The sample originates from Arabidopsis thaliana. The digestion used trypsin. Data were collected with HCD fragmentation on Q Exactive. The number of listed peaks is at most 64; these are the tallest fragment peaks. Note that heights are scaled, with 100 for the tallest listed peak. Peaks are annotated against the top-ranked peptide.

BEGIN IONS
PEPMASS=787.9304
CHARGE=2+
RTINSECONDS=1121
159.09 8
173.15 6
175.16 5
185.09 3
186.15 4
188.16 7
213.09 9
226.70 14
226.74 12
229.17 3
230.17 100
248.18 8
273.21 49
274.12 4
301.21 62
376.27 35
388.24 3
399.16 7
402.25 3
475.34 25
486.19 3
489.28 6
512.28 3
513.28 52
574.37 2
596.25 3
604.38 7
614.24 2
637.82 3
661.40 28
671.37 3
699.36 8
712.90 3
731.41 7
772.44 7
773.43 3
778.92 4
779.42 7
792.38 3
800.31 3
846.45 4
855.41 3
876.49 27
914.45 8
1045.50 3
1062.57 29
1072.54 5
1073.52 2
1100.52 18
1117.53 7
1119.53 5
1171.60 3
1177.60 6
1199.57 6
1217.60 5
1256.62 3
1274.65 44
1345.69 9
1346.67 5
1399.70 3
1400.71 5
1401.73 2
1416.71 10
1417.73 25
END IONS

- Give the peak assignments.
  W immonium = 159.09; internal PD-CO = 185.09; internal PD = 213.09; tag ion = 230.17; a1 = 273.21; internal WS = 274.12; b1 = 301.21; y1 = 376.27; internal PDW = 399.16; y2 = 475.34; internal PDWS = 486.19; b3 = 513.28; y3 = 604.38; y9²⁺ = 637.82; y4 = 661.40; a4 = 671.37; b4 = 699.36; y5-NH3 = 772.44; y5-NH3 13C = 773.43; parent-H2O²⁺ = 778.92; parent-NH3²⁺ = 779.42; y6 = 876.49; b6 = 914.45; y7 = 1062.57; a8 = 1072.54; b8 = 1100.52; a9 = 1171.60; y8 = 1177.60; b9 = 1199.57; y9 = 1274.65

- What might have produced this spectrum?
  (tmt)-APDWSQGEVK(tmt) (confidence 0.99)

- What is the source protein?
  NADH-cytochrome b5 reductase-like protein (CBR2, P83291), residues 303 to 312.

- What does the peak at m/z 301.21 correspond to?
  The ion b1 accounts for m/z 301.21: the first residue (A), charge 1+.

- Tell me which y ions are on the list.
  y1, y2, y3, y4, y6, y7, y8 and y9.

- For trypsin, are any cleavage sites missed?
  No.